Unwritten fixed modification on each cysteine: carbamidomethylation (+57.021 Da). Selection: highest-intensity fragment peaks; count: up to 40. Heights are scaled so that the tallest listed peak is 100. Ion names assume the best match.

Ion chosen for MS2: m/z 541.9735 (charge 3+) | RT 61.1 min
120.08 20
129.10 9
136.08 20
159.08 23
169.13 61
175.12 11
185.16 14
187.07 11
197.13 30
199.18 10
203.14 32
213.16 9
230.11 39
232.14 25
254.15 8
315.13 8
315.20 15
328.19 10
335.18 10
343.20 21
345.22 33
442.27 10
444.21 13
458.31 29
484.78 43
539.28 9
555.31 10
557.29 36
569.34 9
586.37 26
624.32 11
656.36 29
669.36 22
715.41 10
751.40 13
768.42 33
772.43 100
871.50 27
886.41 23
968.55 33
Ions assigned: 159.08 b(2), 169.13 int(VP-CO), 175.12 y(1), 185.16 int(IV-CO), 187.07 int(GE), 197.13 int(VP), 213.16 int(IV), 230.11 b(3), 232.14 y(2), 254.15 int(PVG), 315.20 a(4), 343.20 b(4), 345.22 y(3), 458.31 y(4), 484.78 y(9)^2, 539.28 b(6)-H2O, 557.29 b(6), 569.34 y(5)-NH3, 586.37 y(5), 656.36 b(7), 715.41 y(6), 772.43 y(7), 871.50 y(8), 968.55 y(9)
Candidate: TGAIVDVPVGEQILGR
Match confidence: very high
Other contenders: none in contention
Modified residues: none | Elemental formula: C71H122N20O23 | Mass error: -0.3 ppm | Backbone bonds with an ion: 13 of 15 | Protein match: ATP synthase subunit alpha (PSYICH_LOCUS15136, A0A9P0DC57) | Residues: 132-147 | Neutral mass: 1622.899 Da | Order not shown by the fragments: T1-G2, V5-D6

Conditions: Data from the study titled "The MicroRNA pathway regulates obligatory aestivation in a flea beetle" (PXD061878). Derived from Psylliodes chrysocephalus. Sample conditions: material: whole body, adult females (pool of 4). enzyme=trypsin. Setup: Q Exactive, HCD.